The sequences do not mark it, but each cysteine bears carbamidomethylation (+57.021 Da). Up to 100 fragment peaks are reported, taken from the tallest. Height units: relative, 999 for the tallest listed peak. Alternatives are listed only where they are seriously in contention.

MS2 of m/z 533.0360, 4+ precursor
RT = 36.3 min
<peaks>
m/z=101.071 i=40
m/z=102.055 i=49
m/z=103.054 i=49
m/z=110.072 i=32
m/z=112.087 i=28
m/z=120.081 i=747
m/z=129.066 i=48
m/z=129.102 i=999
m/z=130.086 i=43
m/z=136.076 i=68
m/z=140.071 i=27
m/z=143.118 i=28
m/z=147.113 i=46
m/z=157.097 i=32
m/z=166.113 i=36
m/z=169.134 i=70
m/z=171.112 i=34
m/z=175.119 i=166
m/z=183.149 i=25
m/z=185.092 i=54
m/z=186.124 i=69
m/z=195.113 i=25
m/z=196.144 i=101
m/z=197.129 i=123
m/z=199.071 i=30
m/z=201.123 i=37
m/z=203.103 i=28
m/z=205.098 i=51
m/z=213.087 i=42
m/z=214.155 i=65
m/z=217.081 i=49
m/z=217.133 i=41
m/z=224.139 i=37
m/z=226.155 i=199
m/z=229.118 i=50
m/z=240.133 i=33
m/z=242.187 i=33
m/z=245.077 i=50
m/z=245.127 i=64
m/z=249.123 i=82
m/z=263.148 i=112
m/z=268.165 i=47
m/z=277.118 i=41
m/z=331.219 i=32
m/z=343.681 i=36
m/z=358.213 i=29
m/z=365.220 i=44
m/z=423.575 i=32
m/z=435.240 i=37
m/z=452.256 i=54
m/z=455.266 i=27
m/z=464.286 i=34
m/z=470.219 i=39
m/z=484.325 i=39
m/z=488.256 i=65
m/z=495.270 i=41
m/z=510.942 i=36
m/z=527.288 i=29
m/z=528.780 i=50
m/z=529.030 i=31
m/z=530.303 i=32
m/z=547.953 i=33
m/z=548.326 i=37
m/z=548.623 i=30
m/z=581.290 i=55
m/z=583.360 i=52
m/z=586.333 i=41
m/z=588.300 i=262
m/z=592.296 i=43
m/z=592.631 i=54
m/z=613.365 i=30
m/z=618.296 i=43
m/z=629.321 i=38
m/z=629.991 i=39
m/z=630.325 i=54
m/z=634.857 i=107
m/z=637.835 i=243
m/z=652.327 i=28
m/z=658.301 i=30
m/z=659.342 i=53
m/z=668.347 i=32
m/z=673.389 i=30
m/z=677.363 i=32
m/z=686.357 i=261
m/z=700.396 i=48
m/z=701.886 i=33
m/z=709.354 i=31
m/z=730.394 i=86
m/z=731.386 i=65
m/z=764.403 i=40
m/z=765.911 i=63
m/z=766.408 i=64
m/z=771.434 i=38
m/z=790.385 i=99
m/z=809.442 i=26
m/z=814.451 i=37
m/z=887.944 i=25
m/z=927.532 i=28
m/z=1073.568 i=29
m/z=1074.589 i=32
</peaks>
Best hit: QILDEAGKVGELCAGKERR (99%)
PTMs: only the fixed ones; Elemental formula: C88H153N29O30S; Precursor mass error: +4.2 ppm; Intensity explained: 25%; Cleavages seen: 10 of 18; Measured neutral mass: 2128.115 Da
Annotation: a1+ 101.07; immonium E 102.06; immonium R-NH3 112.09; y2++ 166.11; y1+ 175.12; a2+ 214.16; b2-H2O+ 224.14; y2+ 331.22; b4-H2O+ 452.26; y8++ 495.27; y14+++ 510.94; p-NH3++++ 528.78; p-NH3++++ 13C 529.03; b5-H2O+ 581.29; y10++ 588.30; y16+++ 592.30; y16+++ 13C 592.63; y11-NH3++ 629.32; y17+++ 629.99; y17+++ 13C 630.33; y11++ 637.84; y12++ 701.89; b7-H2O+ 709.35; y13++ 730.39; y14++ 765.91; y14++ 13C 766.41; y16++ 887.94

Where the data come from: Species: Homo sapiens. Sample details: material: peripheral blood mononuclear cells; treatment: inflammatory stimulation; extract: nuclear proteins; method: Q Exactive LC-MS/MS. Digest: trypsin. Fragmentation mode: HCD.